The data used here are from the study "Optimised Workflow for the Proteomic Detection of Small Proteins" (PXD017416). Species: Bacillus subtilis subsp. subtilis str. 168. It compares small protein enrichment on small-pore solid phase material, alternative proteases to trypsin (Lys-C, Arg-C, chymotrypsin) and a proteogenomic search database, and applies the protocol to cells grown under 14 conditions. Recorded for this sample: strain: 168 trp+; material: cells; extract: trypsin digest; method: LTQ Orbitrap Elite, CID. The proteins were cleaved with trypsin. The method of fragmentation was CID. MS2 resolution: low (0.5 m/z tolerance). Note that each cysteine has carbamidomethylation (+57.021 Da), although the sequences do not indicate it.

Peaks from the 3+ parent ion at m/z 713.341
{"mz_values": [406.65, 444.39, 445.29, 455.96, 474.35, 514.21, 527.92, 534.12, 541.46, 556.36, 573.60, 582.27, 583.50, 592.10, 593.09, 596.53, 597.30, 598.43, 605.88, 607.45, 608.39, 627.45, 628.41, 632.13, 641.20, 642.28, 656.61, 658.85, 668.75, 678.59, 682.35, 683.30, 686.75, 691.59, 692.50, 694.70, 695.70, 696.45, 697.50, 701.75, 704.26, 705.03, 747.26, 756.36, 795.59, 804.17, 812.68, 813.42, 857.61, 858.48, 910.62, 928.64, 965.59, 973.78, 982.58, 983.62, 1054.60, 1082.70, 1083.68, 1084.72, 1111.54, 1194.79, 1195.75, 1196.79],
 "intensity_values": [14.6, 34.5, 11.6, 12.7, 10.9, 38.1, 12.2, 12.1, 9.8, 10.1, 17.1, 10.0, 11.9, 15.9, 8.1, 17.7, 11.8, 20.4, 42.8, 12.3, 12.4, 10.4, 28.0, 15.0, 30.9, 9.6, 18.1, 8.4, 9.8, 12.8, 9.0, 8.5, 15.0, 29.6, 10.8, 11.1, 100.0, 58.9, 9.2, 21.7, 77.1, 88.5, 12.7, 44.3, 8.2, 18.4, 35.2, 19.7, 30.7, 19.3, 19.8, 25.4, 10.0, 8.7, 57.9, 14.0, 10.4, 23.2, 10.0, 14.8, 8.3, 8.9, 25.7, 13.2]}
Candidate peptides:
- ACHLDTCPVGVATQNPELR	99%
Modified residues: only the fixed ones; Chemical formula: C88H144N28O30S2; Monoisotopic mass: 2137.0045 Da; Matched intensity: 30%; Cleavages seen: 9 of 18; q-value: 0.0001; Protein match: Glutamate synthase [NADPH] large chain (gltA, P39812); Taxon: Bacillus subtilis; Order not fixed by the main ion series: A1-C7, P8-V9, P16-L18
Fragment matches: {"y4 or y9(2+)": 514.21, "b9(2+)": 527.92, "b10(2+)": 556.36, "b11(2+)": 605.88, "y5": 628.41, "y12(2+)": 641.20, "y6": 756.36, "b15(2+)": 812.68, "y7": 857.61, "y8-H2O": 910.62, "y8": 928.64, "b18(2+)": 982.58, "b9": 1054.60, "y10": 1084.72, "b10": 1111.54}